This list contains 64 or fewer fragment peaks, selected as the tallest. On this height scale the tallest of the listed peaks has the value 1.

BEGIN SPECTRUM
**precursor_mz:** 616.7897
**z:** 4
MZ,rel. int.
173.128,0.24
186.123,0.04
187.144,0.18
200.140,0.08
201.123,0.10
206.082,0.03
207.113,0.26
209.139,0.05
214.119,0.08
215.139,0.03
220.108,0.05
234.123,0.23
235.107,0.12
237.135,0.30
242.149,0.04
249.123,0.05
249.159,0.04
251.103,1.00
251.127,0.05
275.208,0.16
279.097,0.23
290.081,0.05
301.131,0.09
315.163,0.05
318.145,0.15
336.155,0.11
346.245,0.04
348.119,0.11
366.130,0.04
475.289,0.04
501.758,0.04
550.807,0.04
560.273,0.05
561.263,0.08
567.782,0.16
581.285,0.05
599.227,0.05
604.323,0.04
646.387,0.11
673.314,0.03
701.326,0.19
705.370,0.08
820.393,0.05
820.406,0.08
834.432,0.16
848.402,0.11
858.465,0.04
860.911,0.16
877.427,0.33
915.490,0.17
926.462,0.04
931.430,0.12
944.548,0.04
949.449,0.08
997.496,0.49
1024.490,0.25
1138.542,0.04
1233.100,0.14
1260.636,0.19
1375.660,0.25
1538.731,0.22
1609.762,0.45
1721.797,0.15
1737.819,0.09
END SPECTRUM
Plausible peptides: {"DYSFTIQAYDC(+57.02)GKGPDGTNVKK": "99%"}
Mods: carbamidomethylation on C11 | Monoisotopic mass: 2463.1376 Da | Explained intensity: 41% | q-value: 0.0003 | Protein match: Calsyntenin-1 (CLSTN1, O94985) | Protein positions: 123-144 | Species: Homo sapiens
Interpreted peaks: 251.103 is a2, 275.208 is y2, 279.097 is b2, 315.163 is internal-TNV, 318.145 is internal-SFT-H2O, 336.155 is internal-SFT, 348.119 is b3-H2O, 366.130 is b3, 550.807 is y11++, 646.387 is y6, 858.465 is y8, 860.911 is y16-NH3++, 915.490 is y9, 1260.636 is y12, 1375.660 is y13, 1538.731 is y14, 1609.762 is y15, 1737.819 is y16

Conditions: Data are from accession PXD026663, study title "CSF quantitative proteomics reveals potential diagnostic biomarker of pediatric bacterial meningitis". The sample originates from Homo sapiens. The proteins had been digested by trypsin. For these measurements the instrument was Q Exactive. Fragments with a clear isotope pattern were recalculated as singly charged ions.